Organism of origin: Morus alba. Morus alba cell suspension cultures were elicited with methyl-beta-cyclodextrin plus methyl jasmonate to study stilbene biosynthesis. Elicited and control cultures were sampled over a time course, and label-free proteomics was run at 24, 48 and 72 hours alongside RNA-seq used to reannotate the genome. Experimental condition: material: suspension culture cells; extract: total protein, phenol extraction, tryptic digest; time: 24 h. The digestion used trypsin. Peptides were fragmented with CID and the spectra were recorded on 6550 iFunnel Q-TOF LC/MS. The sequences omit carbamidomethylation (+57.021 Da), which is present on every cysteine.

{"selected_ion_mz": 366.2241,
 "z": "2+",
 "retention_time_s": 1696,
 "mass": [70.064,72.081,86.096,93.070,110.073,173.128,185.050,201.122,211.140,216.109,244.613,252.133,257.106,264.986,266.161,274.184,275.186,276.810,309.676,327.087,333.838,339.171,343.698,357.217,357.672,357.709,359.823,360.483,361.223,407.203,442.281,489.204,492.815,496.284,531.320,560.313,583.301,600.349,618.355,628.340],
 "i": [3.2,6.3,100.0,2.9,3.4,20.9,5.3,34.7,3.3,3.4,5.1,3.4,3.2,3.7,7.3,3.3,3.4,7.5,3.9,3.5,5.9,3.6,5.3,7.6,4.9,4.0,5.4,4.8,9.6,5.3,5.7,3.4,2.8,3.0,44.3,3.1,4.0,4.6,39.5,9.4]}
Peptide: LSGLSVR 80%
Precursor neutral mass: 730.434 Da
Peaks accounted for: 274.184 (y2), 361.223 (y3), 531.320 (y5), 266.161 (y5^2), 618.355 (y6), 309.676 (y6^2), 201.122 (b2), 600.349 (y6-H2O), 173.128 (a2), 357.217 (parent-H2O^2), 357.709 (parent-NH3^2), 72.081 (immonium V), 86.096 (immonium L/I)